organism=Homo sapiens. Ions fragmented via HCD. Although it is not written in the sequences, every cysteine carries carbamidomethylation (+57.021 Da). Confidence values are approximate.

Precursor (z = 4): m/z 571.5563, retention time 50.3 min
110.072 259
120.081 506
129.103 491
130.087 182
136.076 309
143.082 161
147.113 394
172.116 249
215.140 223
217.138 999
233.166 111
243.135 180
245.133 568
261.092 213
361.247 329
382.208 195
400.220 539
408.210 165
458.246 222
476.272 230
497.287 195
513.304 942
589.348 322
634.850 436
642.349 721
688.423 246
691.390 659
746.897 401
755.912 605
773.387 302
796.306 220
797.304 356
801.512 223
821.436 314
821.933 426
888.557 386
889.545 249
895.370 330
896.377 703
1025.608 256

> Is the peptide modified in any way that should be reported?
No reportable modification.

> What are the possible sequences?
KAAELEMELNEHSLVIDTLK
Match confidence: confident

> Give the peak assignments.
immonium H 110.072
y1-H2O 129.103
y1-NH3 130.087
internal-AA 143.082
y1 147.113
internal-TL 215.140
internal-EL 243.135
internal-EM 261.092
y3 361.247
b4-H2O 382.208
b4 400.220
y4 476.272
b5 513.304
y11²⁺ 634.850
b6 642.349
y6 688.423
y12²⁺ 691.390
y13-H2O²⁺ 746.897
y13²⁺ 755.912
b7 773.387
y7 801.512
y14²⁺ 821.436
y14²⁺ isotope 821.933
y9 1025.608